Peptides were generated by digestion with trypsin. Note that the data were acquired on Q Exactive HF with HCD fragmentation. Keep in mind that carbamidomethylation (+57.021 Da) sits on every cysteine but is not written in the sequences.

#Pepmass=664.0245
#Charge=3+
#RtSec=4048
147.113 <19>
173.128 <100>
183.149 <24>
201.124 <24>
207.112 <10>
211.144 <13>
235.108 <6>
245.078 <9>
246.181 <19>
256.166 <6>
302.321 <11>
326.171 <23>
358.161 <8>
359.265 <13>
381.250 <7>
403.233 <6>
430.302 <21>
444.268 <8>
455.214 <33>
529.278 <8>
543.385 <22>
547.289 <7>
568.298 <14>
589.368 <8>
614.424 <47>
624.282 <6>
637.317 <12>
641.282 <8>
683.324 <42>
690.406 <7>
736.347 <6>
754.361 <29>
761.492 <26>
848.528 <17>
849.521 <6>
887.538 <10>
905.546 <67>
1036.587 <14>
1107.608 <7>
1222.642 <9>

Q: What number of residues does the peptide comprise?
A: 19 amino acid residues.

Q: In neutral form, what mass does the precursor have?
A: Evaluating 3 × (m/z − 1.00728) gives 1989.052 Da.

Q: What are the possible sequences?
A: SLPIDEIDAMGSFALAIVK 99%

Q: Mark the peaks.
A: 147.113 [y(1)], 173.128 [a(2)], 183.149 [LP-CO internal], 201.124 [b(2)], 207.112 [SF-CO internal], 211.144 [LP internal], 235.108 [SF internal], 245.078 [DE internal], 246.181 [y(2)], 256.166 [ALA internal], 326.171 [PID internal], 358.161 [IDE internal], 359.265 [y(3)], 381.250 [y(7)²⁺], 403.233 [FALA internal], 430.302 [y(4)], 444.268 [y(9)-H2O²⁺], 455.214 [PIDE internal], 543.385 [y(5)], 568.298 [PIDEI internal], 614.424 [y(6)], 637.317 [b(6)-H2O], 683.324 [PIDEID internal], 761.492 [y(7)], 848.528 [y(8)], 887.538 [y(9)-H2O], 905.546 [y(9)], 1036.587 [y(10)], 1222.642 [y(12)]